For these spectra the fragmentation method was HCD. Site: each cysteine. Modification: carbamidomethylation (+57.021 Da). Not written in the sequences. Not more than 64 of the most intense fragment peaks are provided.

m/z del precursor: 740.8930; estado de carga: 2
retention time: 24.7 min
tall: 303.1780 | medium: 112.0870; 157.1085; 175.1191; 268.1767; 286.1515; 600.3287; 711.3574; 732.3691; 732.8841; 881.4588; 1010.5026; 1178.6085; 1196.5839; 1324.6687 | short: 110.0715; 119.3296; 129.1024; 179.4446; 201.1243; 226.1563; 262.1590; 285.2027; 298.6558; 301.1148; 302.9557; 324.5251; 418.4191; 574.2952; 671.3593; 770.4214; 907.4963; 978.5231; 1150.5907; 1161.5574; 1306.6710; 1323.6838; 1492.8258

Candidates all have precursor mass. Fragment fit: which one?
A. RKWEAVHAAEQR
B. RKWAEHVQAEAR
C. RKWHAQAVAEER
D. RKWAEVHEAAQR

Candidate A. The matched b and y ions number 16 for A, 9 for B, 6 for C and 13 for D.

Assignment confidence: 99%
Identified fragments:
110.07 H immonium
112.09 R-NH3 immonium
157.11 y1-H2O
175.12 y1
268.18 b2-NH3
285.20 b2
286.15 y2-NH3
303.18 y2
574.30 y5
600.33 b4
671.36 b5
711.36 y6
732.37 prec-NH3^2
770.42 b6
881.46 y8
907.50 b7
978.52 b8
1010.50 y9
1161.56 b10-NH3
1178.61 b10
1196.58 y10
1306.67 b11
1324.67 y11